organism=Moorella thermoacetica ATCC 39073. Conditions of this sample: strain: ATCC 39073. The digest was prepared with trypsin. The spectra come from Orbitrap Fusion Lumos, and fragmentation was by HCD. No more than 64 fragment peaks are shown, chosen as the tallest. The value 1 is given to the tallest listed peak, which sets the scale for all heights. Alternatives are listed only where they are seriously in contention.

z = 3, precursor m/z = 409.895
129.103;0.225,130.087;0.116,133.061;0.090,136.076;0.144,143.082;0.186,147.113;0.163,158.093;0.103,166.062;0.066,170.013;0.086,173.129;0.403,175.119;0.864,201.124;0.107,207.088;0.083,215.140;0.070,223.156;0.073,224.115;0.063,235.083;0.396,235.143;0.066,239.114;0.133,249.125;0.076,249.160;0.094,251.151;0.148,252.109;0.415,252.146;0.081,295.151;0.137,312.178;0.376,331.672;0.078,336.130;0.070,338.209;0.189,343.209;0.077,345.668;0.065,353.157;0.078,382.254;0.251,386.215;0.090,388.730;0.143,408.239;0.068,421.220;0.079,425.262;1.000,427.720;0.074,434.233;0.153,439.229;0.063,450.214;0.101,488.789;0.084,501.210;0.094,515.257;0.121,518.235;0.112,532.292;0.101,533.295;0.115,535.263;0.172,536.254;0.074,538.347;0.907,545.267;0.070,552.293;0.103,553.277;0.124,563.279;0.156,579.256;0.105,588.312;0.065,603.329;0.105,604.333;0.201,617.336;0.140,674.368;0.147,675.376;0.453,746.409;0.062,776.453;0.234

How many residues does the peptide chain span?
10 residues long.

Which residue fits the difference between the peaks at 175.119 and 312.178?
Between the peaks lies a gap of 137.059, matching histidine (H), for which the residue mass is 137.059.

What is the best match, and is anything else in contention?
NHTVTHLLHR
Match probability: 0.99

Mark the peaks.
[(158.093, "y1-NH3"), (173.129, "int(TV-CO)"), (175.119, "y1"), (201.124, "int(TV)"), (223.156, "int(HL-CO)"), (224.115, "a2"), (235.083, "b2-NH3"), (239.114, "int(HT)"), (251.151, "int(HL)"), (252.109, "b2"), (295.151, "y2-NH3"), (312.178, "y2"), (336.130, "b3-NH3"), (338.209, "y5++"), (345.668, "b6++"), (353.157, "b3"), (388.730, "y6++"), (408.239, "y3-NH3"), (425.262, "y3"), (439.229, "int(HTVT)"), (488.789, "y8++"), (535.263, "b5-H2O"), (538.347, "y4"), (553.277, "b5"), (776.453, "y6")]

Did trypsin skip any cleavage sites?
No.

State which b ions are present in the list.
b2, b3, b5 and b6.

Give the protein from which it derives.
Alanine--tRNA ligase (alaS, Q2RHZ3), residues 567 to 576 (shared; other genes: 1).

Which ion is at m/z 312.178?
The peak at m/z 312.178 comes from y2, that is, the last 2 residues (HR), charge 1+.